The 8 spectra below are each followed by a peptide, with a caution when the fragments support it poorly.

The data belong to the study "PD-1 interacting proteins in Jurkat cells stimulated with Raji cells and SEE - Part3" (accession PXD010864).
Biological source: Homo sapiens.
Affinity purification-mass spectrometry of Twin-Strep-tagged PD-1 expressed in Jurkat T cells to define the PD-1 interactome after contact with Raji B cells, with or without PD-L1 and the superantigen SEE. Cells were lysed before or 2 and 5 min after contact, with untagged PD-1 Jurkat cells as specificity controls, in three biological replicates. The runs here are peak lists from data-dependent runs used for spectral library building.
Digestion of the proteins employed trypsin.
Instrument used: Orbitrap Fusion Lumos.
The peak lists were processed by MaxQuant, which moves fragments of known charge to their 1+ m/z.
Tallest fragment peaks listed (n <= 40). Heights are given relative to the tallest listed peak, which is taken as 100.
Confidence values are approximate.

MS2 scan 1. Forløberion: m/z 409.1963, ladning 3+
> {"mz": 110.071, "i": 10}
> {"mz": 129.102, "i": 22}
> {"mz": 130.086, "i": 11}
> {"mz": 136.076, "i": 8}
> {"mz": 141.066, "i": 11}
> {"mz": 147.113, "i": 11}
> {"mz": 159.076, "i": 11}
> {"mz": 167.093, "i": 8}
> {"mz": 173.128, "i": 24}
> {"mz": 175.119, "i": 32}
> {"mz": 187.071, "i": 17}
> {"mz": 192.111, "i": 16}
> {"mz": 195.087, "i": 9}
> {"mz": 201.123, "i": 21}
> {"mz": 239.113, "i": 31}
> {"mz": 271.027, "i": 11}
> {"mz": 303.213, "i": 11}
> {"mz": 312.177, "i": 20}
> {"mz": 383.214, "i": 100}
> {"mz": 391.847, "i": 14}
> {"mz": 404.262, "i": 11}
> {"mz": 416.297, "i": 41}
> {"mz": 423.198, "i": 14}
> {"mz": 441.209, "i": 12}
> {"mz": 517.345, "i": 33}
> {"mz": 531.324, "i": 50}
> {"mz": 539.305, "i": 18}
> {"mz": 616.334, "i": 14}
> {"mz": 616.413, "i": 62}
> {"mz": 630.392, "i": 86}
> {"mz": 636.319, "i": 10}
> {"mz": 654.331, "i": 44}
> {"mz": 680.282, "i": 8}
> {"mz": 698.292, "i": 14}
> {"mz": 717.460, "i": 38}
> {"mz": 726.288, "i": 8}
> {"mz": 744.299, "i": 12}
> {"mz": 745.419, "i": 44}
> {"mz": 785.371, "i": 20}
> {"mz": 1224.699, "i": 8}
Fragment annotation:
m/z 175.119: y1
m/z 312.177: y2
m/z 383.214: y3
m/z 192.111: y3++
m/z 539.305: y5
m/z 654.331: y6
m/z 785.371: y7
m/z 239.113: b2
m/z 441.209: b4
m/z 744.299: b7
m/z 636.319: y6-H2O
m/z 423.198: b4-H2O
m/z 726.288: b7-H2O
m/z 110.071: immonium H
Candidates:
- THTTMS(+27.99)GVAHR (prob. 0.90)
PTMs: formylation on S6; Order not fixed by the main ion series: T1-H2

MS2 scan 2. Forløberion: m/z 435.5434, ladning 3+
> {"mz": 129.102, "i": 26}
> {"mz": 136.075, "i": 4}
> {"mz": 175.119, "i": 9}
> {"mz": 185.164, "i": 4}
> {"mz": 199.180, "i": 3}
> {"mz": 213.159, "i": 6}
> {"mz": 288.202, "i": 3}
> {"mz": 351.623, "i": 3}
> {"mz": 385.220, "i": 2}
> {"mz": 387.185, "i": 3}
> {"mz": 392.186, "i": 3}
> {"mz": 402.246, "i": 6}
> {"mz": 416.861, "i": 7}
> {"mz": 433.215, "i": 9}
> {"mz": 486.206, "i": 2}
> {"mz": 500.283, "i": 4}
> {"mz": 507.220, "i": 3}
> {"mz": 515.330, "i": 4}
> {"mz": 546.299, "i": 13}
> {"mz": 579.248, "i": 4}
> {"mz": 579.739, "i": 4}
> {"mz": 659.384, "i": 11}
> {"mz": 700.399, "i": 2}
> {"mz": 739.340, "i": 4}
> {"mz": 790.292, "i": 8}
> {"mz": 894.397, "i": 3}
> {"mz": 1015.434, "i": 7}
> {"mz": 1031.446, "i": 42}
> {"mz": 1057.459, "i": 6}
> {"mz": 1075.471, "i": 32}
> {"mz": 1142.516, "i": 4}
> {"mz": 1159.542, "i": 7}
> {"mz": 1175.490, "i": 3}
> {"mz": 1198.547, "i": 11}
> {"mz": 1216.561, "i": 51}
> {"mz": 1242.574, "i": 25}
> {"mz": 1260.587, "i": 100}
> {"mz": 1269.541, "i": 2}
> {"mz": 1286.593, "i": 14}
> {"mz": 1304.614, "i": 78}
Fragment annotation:
m/z 175.119: y1
m/z 288.202: y2
m/z 402.246: y3
m/z 515.330: y4
m/z 392.186: y6++
m/z 1075.471: y8
m/z 790.292: b6
m/z 385.220: y3-NH3
m/z 894.397: y7-H2O
m/z 1057.459: y8-H2O
m/z 1304.614: precursor
m/z 136.075: immonium Y
Candidates:
- TKYETELNLR plus a calcium ion in place of two protons (+37.947 Da), site not determined (prob. 0.90)

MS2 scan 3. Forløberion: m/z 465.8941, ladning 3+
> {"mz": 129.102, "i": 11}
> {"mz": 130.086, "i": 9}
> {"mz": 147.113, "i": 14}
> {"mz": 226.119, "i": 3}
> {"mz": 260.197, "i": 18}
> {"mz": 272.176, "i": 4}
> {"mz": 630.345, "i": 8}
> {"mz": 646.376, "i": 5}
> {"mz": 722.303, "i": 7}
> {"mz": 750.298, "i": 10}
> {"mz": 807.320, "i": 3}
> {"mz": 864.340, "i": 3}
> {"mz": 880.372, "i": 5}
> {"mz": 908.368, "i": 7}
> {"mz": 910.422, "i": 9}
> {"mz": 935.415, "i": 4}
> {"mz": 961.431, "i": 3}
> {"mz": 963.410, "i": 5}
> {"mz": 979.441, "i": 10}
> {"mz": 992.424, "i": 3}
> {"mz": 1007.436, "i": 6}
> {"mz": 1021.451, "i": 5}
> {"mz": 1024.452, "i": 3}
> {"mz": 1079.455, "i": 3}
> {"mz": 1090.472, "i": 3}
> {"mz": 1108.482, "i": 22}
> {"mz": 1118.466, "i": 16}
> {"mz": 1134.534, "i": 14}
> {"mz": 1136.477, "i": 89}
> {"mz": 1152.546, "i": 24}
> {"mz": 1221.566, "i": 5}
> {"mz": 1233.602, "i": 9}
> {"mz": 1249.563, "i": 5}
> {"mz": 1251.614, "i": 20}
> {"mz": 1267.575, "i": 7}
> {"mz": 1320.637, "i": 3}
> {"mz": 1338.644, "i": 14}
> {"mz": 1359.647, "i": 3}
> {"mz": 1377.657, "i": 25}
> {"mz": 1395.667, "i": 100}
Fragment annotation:
m/z 147.113: y1
m/z 260.197: y2
m/z 646.376: y6
m/z 1152.546: y10
m/z 1251.614: y11
m/z 1338.644: y12
m/z 750.298: b7
m/z 807.320: b8
m/z 908.368: b9
m/z 1007.436: b10
m/z 1136.477: b11
m/z 1249.563: b12
m/z 129.102: y1-H2O
m/z 130.086: y1-NH3
m/z 1021.451: y9-H2O
m/z 1134.534: y10-H2O
m/z 1233.602: y11-H2O
m/z 1320.637: y12-H2O
m/z 226.119: b3-H2O
m/z 1118.466: b11-H2O
m/z 722.303: a7
m/z 880.372: a9
m/z 979.441: a10
m/z 1108.482: a11
m/z 1221.566: a12
m/z 1395.667: precursor
Candidates:
- GSVLEPEGTVEIK + a calcium ion in place of two protons (+37.947 Da) (site open) (prob. 0.90)

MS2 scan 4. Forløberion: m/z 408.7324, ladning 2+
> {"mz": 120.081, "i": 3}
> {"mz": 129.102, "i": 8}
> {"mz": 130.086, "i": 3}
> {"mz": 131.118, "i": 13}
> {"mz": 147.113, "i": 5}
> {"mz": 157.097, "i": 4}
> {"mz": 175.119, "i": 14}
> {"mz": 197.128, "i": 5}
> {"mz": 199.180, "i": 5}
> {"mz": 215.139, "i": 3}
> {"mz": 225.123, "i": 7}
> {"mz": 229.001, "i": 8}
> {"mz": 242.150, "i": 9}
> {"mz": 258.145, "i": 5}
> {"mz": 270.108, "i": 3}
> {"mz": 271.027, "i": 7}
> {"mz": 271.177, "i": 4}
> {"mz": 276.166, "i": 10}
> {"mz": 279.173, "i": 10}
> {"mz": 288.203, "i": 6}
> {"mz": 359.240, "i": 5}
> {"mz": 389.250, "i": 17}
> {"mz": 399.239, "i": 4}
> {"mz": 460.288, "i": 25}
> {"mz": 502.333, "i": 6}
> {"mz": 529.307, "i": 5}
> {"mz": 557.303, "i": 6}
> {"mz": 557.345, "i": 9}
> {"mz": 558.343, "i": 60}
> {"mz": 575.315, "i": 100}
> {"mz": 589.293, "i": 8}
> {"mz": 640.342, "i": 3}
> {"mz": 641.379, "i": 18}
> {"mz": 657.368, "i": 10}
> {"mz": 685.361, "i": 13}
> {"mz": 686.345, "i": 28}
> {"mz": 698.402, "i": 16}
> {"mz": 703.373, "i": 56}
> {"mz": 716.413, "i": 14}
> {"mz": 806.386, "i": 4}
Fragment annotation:
m/z 175.119: y1
m/z 288.203: y2
m/z 359.240: y3
m/z 460.288: y4
m/z 575.315: y5
m/z 703.373: y6
m/z 242.150: b2
m/z 271.177: y2-NH3
m/z 557.303: y5-H2O
m/z 685.361: y6-H2O
m/z 686.345: y6-NH3
m/z 225.123: b2-NH3
Candidates:
- IQS(+27.99)TALR (prob. 0.90)
PTMs: formylation on S3; Order not fixed by the main ion series: none

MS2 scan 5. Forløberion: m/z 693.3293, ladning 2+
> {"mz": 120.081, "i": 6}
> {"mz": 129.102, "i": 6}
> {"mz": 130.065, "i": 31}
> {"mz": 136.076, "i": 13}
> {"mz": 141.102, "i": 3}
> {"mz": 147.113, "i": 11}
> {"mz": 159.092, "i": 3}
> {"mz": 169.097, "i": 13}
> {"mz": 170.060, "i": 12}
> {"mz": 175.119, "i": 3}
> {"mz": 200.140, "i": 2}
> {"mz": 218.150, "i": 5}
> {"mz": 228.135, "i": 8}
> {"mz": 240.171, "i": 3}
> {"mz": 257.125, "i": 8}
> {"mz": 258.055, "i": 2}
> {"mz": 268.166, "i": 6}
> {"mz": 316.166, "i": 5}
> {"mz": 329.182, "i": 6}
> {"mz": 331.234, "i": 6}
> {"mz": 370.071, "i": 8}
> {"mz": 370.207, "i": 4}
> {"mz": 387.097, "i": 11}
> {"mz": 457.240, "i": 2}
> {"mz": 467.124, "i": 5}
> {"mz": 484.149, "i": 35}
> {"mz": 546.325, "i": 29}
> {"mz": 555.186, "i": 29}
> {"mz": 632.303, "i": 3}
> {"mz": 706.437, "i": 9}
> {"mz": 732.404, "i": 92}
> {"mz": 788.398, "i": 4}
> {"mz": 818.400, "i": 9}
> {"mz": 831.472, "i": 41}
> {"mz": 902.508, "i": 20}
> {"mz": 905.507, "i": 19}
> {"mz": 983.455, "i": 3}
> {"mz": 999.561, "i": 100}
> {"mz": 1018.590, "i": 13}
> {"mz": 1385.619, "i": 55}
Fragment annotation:
m/z 147.113: y1
m/z 218.150: y2
m/z 331.234: y3
m/z 546.325: y5
m/z 732.404: y6
m/z 831.472: y7
m/z 902.508: y8
m/z 999.561: y9
m/z 258.055: b2
m/z 387.097: b3
m/z 484.149: b4
m/z 555.186: b5
m/z 129.102: y1-H2O
m/z 200.140: y2-H2O
m/z 370.071: b3-NH3
m/z 467.124: b4-NH3
m/z 141.102: PA-CO internal
m/z 169.097: PA internal
m/z 268.166: PAV internal
m/z 329.182: SQL internal
m/z 159.092: immonium W
Candidates:
- C(+57.02)N(-17.03)EPAVWSQLAK (prob. 0.75)
- another sequence or form (prob. 0.25)

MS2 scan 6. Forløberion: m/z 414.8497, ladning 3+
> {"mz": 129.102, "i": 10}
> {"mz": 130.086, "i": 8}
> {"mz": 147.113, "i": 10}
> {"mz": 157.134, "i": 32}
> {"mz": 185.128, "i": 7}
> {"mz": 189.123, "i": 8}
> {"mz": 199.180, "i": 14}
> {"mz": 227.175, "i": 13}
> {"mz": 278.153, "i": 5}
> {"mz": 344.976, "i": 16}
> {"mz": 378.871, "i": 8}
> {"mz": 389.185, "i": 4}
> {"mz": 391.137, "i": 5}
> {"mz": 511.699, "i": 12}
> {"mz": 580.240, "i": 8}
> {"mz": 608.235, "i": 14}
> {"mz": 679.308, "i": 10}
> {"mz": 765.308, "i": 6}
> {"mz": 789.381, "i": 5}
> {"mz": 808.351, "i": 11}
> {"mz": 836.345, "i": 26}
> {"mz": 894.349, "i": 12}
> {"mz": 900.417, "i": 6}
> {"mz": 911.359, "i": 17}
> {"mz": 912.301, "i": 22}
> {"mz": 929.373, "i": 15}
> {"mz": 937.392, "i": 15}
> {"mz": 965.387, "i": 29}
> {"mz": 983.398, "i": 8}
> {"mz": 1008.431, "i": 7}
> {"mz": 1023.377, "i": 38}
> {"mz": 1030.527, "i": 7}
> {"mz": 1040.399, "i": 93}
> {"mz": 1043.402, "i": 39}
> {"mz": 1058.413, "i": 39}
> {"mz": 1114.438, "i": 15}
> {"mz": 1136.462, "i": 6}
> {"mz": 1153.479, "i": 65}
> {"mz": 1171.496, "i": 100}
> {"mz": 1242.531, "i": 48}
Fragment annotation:
m/z 147.113: y1
m/z 278.153: y2
m/z 929.373: y7
m/z 1058.413: y8
m/z 1171.496: y9
m/z 185.128: b2
m/z 836.345: b7
m/z 965.387: b8
m/z 129.102: y1-H2O
m/z 130.086: y1-NH3
m/z 389.185: y3-H2O
m/z 911.359: y7-H2O
m/z 1040.399: y8-H2O
m/z 1153.479: y9-H2O
m/z 157.134: a2
m/z 808.351: a7
m/z 937.392: a8
m/z 1242.531: precursor
Candidates:
- ALEQQVEEMK with a calcium ion in place of two protons (+37.947 Da) (unlocalised) (prob. 0.90)

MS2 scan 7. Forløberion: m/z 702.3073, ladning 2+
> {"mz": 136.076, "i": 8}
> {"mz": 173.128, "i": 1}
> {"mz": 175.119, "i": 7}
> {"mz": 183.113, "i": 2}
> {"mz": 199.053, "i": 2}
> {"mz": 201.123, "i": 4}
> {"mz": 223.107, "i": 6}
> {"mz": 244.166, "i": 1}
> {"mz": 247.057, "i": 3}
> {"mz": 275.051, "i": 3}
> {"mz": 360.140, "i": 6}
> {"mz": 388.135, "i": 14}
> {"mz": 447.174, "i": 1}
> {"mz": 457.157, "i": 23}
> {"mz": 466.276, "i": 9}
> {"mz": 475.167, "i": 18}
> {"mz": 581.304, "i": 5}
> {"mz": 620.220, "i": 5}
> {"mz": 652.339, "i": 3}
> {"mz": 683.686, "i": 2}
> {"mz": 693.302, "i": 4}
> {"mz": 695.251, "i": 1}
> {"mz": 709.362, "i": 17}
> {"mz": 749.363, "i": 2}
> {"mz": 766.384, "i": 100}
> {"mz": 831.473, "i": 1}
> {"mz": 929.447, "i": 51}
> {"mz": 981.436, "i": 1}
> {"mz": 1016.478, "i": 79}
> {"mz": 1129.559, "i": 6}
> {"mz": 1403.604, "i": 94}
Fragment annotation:
m/z 175.119: y1
m/z 466.276: y3
m/z 581.304: y4
m/z 652.339: y5
m/z 709.362: y6
m/z 766.384: y7
m/z 929.447: y8
m/z 1016.478: y9
m/z 1129.559: y10
m/z 275.051: b2
m/z 388.135: b3
m/z 475.167: b4
m/z 695.251: b6
m/z 749.363: y7-NH3
m/z 457.157: b4-H2O
m/z 620.220: b5-H2O
m/z 247.057: a2
m/z 360.140: a3
m/z 447.174: a4
m/z 693.302: precursor-H2O++
m/z 1403.604: precursor
m/z 173.128: IS-CO internal
m/z 183.113: IS-H2O internal
m/z 201.123: IS internal
m/z 136.076: immonium Y
Candidates:
- C(+39.99)MISYGGADYKR (prob. 0.75)
- another sequence or form (prob. 0.25)

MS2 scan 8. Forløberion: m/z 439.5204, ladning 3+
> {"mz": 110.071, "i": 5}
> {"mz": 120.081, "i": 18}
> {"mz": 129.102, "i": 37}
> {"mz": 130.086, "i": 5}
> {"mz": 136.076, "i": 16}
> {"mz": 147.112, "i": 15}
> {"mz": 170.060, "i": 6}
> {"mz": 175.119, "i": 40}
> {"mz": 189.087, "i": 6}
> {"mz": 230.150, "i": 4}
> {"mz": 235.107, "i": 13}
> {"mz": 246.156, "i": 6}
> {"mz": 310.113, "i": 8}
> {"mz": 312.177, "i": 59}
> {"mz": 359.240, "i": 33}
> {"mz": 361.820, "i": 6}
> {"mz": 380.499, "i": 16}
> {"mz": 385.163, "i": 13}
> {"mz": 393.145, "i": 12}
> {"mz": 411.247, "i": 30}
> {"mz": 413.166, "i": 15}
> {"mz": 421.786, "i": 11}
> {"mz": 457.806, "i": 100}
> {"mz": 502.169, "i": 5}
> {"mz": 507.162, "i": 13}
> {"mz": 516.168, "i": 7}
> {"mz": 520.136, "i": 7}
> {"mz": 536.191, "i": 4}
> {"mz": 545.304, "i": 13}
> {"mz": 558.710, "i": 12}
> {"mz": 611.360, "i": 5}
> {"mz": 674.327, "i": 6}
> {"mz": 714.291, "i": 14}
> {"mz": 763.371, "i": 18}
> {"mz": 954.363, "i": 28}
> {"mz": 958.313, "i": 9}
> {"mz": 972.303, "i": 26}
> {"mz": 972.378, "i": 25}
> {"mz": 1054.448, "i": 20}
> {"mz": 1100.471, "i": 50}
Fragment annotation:
m/z 175.119: y1
m/z 246.156: y2
m/z 359.240: y3
m/z 714.291: y6
m/z 972.378: y8
m/z 1100.471: y9
m/z 958.313: b8
m/z 413.166: y7-H2O++
m/z 954.363: y8-H2O
m/z 189.087: a2
Candidates:
- DTKEEMGELAR + a calcium ion in place of two protons (+37.947 Da) (site open) (prob. 0.90)